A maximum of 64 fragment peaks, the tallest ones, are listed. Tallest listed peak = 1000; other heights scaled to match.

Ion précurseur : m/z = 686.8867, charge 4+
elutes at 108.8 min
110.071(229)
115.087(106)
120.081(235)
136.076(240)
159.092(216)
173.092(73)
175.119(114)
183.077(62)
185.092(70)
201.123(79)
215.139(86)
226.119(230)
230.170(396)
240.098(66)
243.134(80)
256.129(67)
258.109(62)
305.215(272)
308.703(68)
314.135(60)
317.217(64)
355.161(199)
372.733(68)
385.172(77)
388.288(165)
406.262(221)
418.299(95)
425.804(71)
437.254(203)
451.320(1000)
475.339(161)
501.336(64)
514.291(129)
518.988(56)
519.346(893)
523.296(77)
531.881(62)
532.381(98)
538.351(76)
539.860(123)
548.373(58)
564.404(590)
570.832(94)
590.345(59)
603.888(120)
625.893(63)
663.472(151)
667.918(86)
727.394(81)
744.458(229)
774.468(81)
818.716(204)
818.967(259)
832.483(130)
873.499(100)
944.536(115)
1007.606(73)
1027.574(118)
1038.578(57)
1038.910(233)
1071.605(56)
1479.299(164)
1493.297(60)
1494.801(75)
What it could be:
1. [TMTpro]-TLPQEATIETTAISSSM[Oxidation]VIK[TMTpro] [0.90]
PTMs: a TMTpro tag on the N-terminus, oxidation on M17 and a TMTpro tag on K20 | Elemental formula: C107[13C]14H208N24[15N]4O40S | Theoretical neutral mass: 2743.5174 Da | Error: +0.1 ppm | Backbone bonds with an ion: 9 of 19 | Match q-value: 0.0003 | Organism: Homo sapiens | Observed mass: 2743.518 Da
Fragment matches: {"tag ion": 305.22, "PQE internal": 355.16, "b1": 406.26, "y1": 451.32, "b2-H2O": 501.34, "b2": 519.35, "y2": 564.40, "y3": 663.47, "b4": 744.46, "b5": 873.50, "b6": 944.54, "y7-CH4SO": 1007.61, "b7-H2O": 1027.57, "y7": 1071.61}

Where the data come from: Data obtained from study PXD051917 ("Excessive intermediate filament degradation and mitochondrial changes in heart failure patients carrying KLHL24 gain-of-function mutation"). Sample: Homo sapiens. The sample was digested using trypsin. MS instrument: Orbitrap Exploris 480 | fragmentation: HCD.